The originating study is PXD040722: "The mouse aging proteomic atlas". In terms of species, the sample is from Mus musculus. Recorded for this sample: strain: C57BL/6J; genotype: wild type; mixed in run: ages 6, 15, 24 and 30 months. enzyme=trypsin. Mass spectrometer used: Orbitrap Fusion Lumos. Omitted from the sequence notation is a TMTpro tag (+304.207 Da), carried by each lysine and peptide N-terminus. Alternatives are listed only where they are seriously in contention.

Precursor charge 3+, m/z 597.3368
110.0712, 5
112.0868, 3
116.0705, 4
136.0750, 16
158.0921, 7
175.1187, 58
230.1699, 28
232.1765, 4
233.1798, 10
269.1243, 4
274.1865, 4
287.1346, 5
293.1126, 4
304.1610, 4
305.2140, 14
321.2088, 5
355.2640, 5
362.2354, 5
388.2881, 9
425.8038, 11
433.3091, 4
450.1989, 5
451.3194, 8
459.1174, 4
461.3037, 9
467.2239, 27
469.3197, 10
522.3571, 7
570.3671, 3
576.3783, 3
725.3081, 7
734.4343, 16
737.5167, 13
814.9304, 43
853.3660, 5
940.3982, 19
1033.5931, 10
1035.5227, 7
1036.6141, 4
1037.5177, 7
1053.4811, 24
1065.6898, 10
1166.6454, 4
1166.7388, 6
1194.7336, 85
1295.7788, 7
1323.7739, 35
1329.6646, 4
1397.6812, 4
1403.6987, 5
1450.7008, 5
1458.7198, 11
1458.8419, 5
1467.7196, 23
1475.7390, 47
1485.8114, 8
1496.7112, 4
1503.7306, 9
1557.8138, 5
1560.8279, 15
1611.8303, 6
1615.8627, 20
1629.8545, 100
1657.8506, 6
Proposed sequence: KLSQEEYER [very strong]
Calculated mass: 1788.9867 Da; Precursor mass error: +1.0 ppm; Intensity explained: 44%; Bond coverage: 8 of 8; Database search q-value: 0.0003; Protein match: Transport and Golgi organization protein 1 homolog (Mia3, Q8BI84); Position in protein: 1564-1572; Taxon: Mus musculus; Measured neutral mass: 1788.989 Da; Residues whose order the peaks leave open: none
Fragment assignments: R-NH3 immonium (112.0868), Y immonium (136.0750), y1-NH3 (158.0921), y1 (175.1187), y2-NH3 (287.1346), int. EY (293.1126), y2 (304.1610), whole tag (305.2140), b2++ (425.8038), y3-NH3 (450.1989), y3 (467.2239), b3++ (469.3197), y5 (725.3081), b1 (737.5167), y6 (853.3660), y7 (940.3982), y8 (1053.4811), b4 (1065.6898), a5 (1166.7388), b5 (1194.7336), a6 (1295.7788), b6 (1323.7739)